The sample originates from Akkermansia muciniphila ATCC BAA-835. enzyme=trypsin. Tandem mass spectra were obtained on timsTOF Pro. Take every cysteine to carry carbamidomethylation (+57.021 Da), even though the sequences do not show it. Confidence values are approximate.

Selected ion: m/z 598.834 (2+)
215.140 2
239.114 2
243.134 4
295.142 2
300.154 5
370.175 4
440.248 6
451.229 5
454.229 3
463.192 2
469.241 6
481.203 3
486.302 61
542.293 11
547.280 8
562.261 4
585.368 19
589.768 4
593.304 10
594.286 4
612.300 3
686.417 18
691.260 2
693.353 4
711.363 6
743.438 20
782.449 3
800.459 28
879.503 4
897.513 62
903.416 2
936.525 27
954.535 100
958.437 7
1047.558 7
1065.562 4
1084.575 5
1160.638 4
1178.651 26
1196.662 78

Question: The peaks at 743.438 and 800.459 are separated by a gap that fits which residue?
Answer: The separation is 57.021, consistent with glycine (G) at residue mass 57.021.

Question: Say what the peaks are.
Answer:
  215.140 a2
  243.134 b2
  300.154 b3
  454.229 b5
  486.302 y4
  542.293 y11++
  585.368 y5
  594.286 b7-H2O
  612.300 b7
  686.417 y6
  693.353 b8-H2O
  711.363 b8
  743.438 y7
  782.449 y8-H2O
  800.459 y8
  879.503 y9-H2O
  897.513 y9
  936.525 y10-H2O
  954.535 y10
  1065.562 y11-H2O
  1196.662 parent

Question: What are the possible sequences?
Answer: LEGPGGTVPLTR (very high)